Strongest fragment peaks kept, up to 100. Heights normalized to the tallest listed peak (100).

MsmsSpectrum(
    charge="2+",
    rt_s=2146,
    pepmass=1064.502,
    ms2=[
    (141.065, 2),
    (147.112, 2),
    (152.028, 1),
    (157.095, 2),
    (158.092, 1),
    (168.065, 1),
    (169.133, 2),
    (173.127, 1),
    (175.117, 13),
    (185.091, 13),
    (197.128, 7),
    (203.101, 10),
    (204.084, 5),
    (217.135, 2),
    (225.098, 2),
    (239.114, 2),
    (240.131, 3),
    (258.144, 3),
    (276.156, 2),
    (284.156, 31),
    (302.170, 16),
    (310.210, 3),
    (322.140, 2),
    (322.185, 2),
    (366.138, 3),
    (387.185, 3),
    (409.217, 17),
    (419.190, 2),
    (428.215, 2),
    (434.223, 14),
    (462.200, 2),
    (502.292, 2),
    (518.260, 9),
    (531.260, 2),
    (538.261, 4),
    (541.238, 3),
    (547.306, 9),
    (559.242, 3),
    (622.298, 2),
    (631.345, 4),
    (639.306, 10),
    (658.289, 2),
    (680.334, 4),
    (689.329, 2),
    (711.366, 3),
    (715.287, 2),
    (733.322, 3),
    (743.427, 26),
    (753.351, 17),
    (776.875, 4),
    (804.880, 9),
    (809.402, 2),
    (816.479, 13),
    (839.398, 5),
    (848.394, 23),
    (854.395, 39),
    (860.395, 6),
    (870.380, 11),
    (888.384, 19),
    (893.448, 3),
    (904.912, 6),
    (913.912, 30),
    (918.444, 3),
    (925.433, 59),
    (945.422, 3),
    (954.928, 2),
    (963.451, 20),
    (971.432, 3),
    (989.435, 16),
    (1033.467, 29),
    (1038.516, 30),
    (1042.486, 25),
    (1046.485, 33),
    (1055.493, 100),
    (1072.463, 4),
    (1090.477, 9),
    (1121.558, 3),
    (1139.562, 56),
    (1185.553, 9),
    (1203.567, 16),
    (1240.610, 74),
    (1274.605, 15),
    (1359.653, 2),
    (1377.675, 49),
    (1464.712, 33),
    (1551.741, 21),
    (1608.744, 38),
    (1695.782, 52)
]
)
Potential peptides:
- TTVMSGSSHTTLATNTESFR, firm
Modified residues: none; Elemental formula: C87H142N26O34S; Calculated monoisotopic mass: 2126.9902 Da; Matched intensity: 78%; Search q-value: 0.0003; Order not fixed by the main ion series: none
Identified fragments:
158.092  y1-NH3
175.117  y1
185.091  b2-H2O
203.101  b2
225.098  internal SH
239.114  internal HT
284.156  b3-H2O
302.170  b3
322.185  y2
409.217  y3
419.190  internal TVMS
538.261  y4
639.306  y5
680.334  y12-H2O++
733.322  b8-H2O
753.351  y6
804.880  y15++
839.398  y16-H2O++
848.394  y16++
854.395  y7
860.395  b17++
870.380  b9-H2O
888.384  b9
904.912  y17-H2O++
913.912  y17++
925.433  y8
954.928  y18-NH3++
963.451  y18++
989.435  b10
1038.516  y9
1055.493  parent-H2O++
1072.463  b11-H2O
1090.477  b11
1121.558  y10-H2O
1139.562  y10
1185.553  b12-H2O
1203.567  b12
1240.610  y11
1274.605  b13
1359.653  y12-H2O
1377.675  y12
1464.712  y13
1551.741  y14
1608.744  y15
1695.782  y16

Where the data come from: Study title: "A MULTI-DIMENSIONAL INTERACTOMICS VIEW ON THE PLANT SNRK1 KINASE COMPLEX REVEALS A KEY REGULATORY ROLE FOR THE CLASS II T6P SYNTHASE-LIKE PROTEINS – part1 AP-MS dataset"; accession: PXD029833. Species: Arabidopsis thaliana. GSrhino tag affinity purification on IgG magnetic beads from total protein extracts (some with DSP cross-linking or digitonin, or TAP), on-bead or in-solution Trypsin/Lys-C digestion, label-free LC-MS/MS on LTQ Orbitrap Velos or Q Exactive. The peptides come from proteins digested with trypsin.